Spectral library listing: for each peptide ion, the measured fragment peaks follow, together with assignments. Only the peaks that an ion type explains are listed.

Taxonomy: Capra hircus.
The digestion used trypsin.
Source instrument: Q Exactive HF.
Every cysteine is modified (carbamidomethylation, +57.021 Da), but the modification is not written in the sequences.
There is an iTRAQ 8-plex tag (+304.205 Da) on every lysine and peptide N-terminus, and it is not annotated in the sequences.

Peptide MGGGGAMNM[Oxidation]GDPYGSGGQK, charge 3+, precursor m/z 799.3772
104.05   291 = imm M
136.08   251 = imm Y
145.06   45 = int. GS
205.06   174 = int. M[Oxidation]G
233.13   879 = int. PY-CO
261.12   172 = int. PY
305.21   175 = tag ion
405.18   61 = int. PYGS
408.26   113 = a(1)
434.13   120 = int. NM[Oxidation]GD
436.25   578 = b(1)
451.31   509 = y(1)
493.27   152 = b(2)
549.30   175 = y(8)(2+)
550.29   132 = b(3)
579.39   46 = y(2)
607.31   160 = b(4)
636.39   142 = y(3)
664.34   422 = b(5)
693.42   307 = y(4)
707.38   350 = a(6)
735.37   1000 = b(6)
762.44   49 = y(5)-H2O
780.44   145 = y(5)
793.39   56 = precursor-H2O(3+)
819.45   70 = y(6)-H2O
837.47   604 = y(6)
866.42   390 = b(7)
952.46   76 = a(8)
980.46   400 = b(8)
1000.53   165 = y(7)
1097.58   289 = y(8)
1235.54   201 = b(11)-CH4SO
1299.54   166 = b(11)
Estimated confidence: 99%

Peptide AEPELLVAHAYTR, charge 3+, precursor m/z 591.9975
102.05   192 = imm E
110.07   667 = imm H
112.09   44 = imm R-NH3
136.08   102 = imm Y
158.09   53 = y(1)-NH3
175.12   290 = y(1)
181.11   114 = int. AH-CO
185.17   48 = int. LV-CO
199.11   134 = int. EP-CO
199.18   31 = int. LL-CO
209.10   384 = int. AH
213.16   29 = int. LV
227.10   212 = int. EP
227.18   40 = int. LL
259.14   70 = y(2)-NH3
276.17   46 = y(2)
280.14   166 = int. AHA
308.17   101 = int. VAH
324.17   170 = y(5)(2+)
340.19   95 = int. PEL
348.25   49 = a(1)
359.69   80 = y(6)(2+)
372.17   30 = int. HAY
376.24   483 = b(1)
379.21   75 = int. VAHA
422.20   28 = y(3)-NH3
439.23   109 = y(3)
443.20   31 = int. AHAY
477.29   114 = a(2)
505.29   1000 = b(2)
510.27   348 = y(4)
630.30   63 = y(5)-NH3
647.32   306 = y(5)
701.34   49 = y(6)-NH3
703.39   131 = a(4)
713.37   32 = b(4)-H2O
718.36   448 = y(6)
731.38   709 = b(4)
817.43   316 = y(7)
844.47   306 = b(5)
930.52   175 = y(8)
957.55   75 = b(6)
1043.60   52 = y(9)
Estimated confidence: 99%

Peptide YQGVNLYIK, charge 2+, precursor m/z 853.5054
136.08   450 = imm Y
157.10   98 = int. GV
305.21   394 = tag ion
440.28   337 = a(1)
451.31   1000 = y(1)
468.27   968 = b(1)
564.40   325 = y(2)
568.34   161 = a(2)
596.33   525 = b(2)
653.35   482 = b(3)
724.43   220 = a(4)
727.46   272 = y(3)
752.42   456 = b(4)
866.46   977 = b(5)
951.55   181 = a(6)
954.58   136 = y(5)
979.55   501 = b(6)
1142.61   311 = b(7)
Estimated confidence: 99%

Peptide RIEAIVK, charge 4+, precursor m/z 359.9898
231.16   86 = b(1)(2+)
352.22   1000 = b(3)(2+)
387.74   425 = b(4)(2+)
444.29   155 = b(5)(2+)
451.32   363 = y(1)
557.36   61 = b(2)-NH3
574.40   46 = b(2)
703.43   195 = b(3)
746.47   98 = a(4)
774.48   218 = b(4)
Estimated confidence: 99%

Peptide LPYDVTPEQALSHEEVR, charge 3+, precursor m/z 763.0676
101.07   74 = imm Q
102.06   16 = imm E
110.07   87 = imm H
136.08   31 = imm Y
158.09   17 = y(1)-NH3
171.11   22 = int. TP-CO
175.12   120 = y(1)
199.11   117 = int. TP
200.10   19 = int. QA
201.12   32 = int. VT
225.10   29 = int. SH
227.10   135 = int. PE
233.13   101 = int. PY-CO
240.10   16 = int. EQ-H2O
258.11   16 = int. EQ
261.12   53 = int. PY
267.11   28 = int. HE
274.19   171 = y(2)
279.10   15 = int. YD
298.14   18 = int. DVT-H2O
316.15   23 = int. DVT
335.17   60 = y(5)(2+)
354.14   17 = int. SHE
355.16   135 = int. PEQ
376.15   428 = int. PYD
378.69   27 = y(6)(2+)
390.30   109 = a(1)
396.15   22 = int. HEE
403.23   63 = y(3)
418.29   1000 = b(1)
467.22   15 = int. LSHE
475.22   34 = int. PYDV
483.19   35 = int. SHEE
515.35   18 = b(2)
525.77   26 = y(9)-H2O(2+)
532.27   80 = y(4)
576.26   17 = int. PYDVT
590.30   16 = y(10)-H2O(2+)
639.31   17 = y(11)-NH3(2+)
647.83   17 = y(11)(2+)
652.30   23 = y(5)-NH3
669.33   118 = y(5)
678.41   49 = b(3)
738.35   16 = y(6)-H2O
739.34   22 = y(6)-NH3
756.36   266 = y(6)
793.44   392 = b(4)
852.43   15 = y(7)-NH3
869.45   173 = y(7)
892.51   71 = b(5)
940.49   186 = y(8)
975.53   39 = b(6)-H2O
993.56   59 = b(6)
1051.52   77 = y(9)-NH3
1068.54   143 = y(9)
1179.57   26 = y(10)-H2O
1197.58   87 = y(10)
1276.63   21 = y(11)-H2O
1294.64   353 = y(11)
1395.68   42 = y(12)
Estimated confidence: 99%

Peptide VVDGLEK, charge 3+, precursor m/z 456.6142
102.06   241 = imm E
143.12   123 = int. GL-CO
145.06   23 = int. DG-CO
171.11   32 = int. GL
173.06   21 = int. DG
187.11   19 = int. VD-CO
215.10   86 = int. VD
226.16   12 = y(1)(2+)
286.14   14 = int. DGL
305.21   294 = tag ion
376.28   174 = a(1)
404.28   1000 = b(1)
451.31   399 = y(1)
475.35   33 = a(2)
503.35   148 = b(2)
562.35   154 = y(2)-H2O
580.36   285 = y(2)
618.37   191 = b(3)
647.40   13 = a(4)
675.39   411 = b(4)
693.44   13 = y(3)
750.46   19 = y(4)
760.48   43 = a(5)
788.48   20 = b(5)
Estimated confidence: 99%